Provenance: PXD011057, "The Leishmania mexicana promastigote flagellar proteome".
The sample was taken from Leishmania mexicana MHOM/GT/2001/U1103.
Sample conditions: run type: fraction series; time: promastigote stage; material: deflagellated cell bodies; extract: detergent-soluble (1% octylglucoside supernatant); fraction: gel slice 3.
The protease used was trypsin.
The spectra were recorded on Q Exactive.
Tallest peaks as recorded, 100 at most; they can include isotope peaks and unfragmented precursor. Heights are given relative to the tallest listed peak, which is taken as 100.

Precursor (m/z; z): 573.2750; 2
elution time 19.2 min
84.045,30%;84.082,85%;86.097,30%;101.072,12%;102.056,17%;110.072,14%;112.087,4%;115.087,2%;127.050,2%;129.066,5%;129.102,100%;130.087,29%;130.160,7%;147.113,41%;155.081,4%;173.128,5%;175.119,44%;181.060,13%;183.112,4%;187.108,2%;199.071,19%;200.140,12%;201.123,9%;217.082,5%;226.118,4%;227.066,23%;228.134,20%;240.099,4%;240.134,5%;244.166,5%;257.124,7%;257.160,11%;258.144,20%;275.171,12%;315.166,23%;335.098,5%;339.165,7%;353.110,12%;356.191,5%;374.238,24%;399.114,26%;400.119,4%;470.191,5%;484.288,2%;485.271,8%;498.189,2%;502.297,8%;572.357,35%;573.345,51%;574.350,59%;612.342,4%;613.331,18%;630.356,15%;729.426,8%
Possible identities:
1. EDGDVQQVQK (confidence 99%)
Calculated mass: 1144.5360 Da
Share of listed intensity explained: 54%
Precursor neutral mass: 1144.535 Da
Fragment ions:
m/z 84.05: Imm-E-18
m/z 84.08: Imm-K-17
m/z 101.07: Imm-Q
m/z 102.06: a1
m/z 129.10: y1-18
m/z 130.09: y1-17
m/z 147.11: y1
m/z 217.08: a2
m/z 227.07: b2-18
m/z 257.16: y2-18
m/z 258.14: y2-17
m/z 275.17: y2
m/z 356.19: internal VQQ
m/z 374.24: y3
m/z 399.11: b4-18
m/z 400.12: b4-18+i
m/z 484.29: y4-18
m/z 485.27: y4-17
m/z 502.30: y4
m/z 613.33: y5-17
m/z 630.36: y5
m/z 729.43: y6